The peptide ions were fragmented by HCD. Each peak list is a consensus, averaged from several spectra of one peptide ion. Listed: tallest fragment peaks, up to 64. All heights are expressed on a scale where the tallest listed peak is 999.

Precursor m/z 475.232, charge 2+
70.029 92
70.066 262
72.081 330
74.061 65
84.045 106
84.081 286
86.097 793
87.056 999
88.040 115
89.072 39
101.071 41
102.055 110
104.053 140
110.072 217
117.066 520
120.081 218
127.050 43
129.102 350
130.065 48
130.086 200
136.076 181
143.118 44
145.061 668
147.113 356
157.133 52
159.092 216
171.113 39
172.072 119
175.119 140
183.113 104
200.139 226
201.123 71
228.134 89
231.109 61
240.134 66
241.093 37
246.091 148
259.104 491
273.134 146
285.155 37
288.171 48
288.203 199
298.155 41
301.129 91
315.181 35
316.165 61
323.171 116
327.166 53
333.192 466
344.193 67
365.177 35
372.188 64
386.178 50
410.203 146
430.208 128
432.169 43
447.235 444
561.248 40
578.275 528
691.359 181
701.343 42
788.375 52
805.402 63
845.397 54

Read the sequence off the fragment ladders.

Taking the precursor at m/z 475.232 with its charge of 2+, we get a neutral mass of 948.449 Da.

From the C-terminus, the y series, with water plus one proton (19.018) as its origin:
y1 147.113: +128.095 = K
y2 333.192: +186.079 = W
y3 447.235: +114.043 = N
y4 578.275: +131.040 = M
y5 691.359: +113.084 = L/I
y6 805.402: +114.043 = N
MH+ exceeds the last y ion by 144.05, corresponding to a mass that would fit G + S

Start at 1.007 (a proton) and follow the b series from the N-terminus:
b2 145.061: +144.054 = a mass that would fit G + S
b3 259.104: +114.043 = N
b4 372.188: +113.084 = L/I

Partial sequence: {144.054}NLMNWK. Mass does not tell L from I, so L stands for either.

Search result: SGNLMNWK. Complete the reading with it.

- SG: calculated 144.053, observed 144.054
The peptide's calculated mass is 948.449 Da.

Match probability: 0.99
Fragment assignments: 84.081 imm K-NH3, 86.097 imm L/I, 87.056 imm N, 104.053 imm M, 117.066 a2, 127.050 b2-H2O, 129.102 y1-H2O, 130.086 y1-NH3, 145.061 b2, 147.113 y1, 159.092 imm W, 172.072 internal-GN, 200.139 internal-NL-CO, 228.134 internal-NL, 231.109 a3, 241.093 b3-H2O, 246.091 internal-MN, 259.104 b3, 273.134 internal-NW-CO, 285.155 internal-GNL, 301.129 internal-NW, 315.181 y2-H2O, 316.165 y2-NH3, 333.192 y2, 344.193 a4, 372.188 b4, 430.208 y3-NH3, 432.169 internal-MNW, 447.235 y3, 561.248 y4-NH3, 578.275 y4, 691.359 y5, 788.375 y6-NH3, 805.402 y6, 845.397 y7-NH3